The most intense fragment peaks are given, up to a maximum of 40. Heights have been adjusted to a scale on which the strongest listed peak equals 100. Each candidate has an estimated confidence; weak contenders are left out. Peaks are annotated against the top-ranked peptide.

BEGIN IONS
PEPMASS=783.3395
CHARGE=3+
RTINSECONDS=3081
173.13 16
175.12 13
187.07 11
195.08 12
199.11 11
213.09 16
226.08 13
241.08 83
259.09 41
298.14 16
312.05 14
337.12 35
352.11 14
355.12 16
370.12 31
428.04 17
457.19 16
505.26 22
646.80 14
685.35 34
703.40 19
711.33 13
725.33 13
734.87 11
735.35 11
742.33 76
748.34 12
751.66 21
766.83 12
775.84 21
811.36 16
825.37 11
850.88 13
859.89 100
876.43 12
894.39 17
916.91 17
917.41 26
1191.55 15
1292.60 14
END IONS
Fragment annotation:
187.07 internal-GE
241.08 b2-NH3
259.09 internal-EE
298.14 internal-PAE
370.12 b3-NH3
505.26 y4
646.80 y11++
711.33 y12++
748.34 y6
766.83 y13-H2O++
775.84 y13++
811.36 y14++
850.88 y15-H2O++
859.89 y15++
876.43 y7
916.91 y16++
917.41 y16++ isotope
1191.55 y10
1292.60 y11
Peptide: QEEENPAEETGEEKQDTQEK
Estimated probability: 99%
Elemental formula: C93H146N26O45; Error: +1.3 ppm; Bond coverage: 10 of 19; Precursor neutral mass: 2346.997 Da

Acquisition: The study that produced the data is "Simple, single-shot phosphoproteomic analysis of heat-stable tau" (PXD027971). The study's record names Macaca mulatta and Rattus norvegicus. The sample: material: dorsolateral prefrontal cortex; time: 25.3 years of age; age group: aged; extract: heat-stable fraction, TiO2 phosphopeptide enrichment. Protease for the digest: trypsin. Measurements were performed with Q Exactive as the instrument.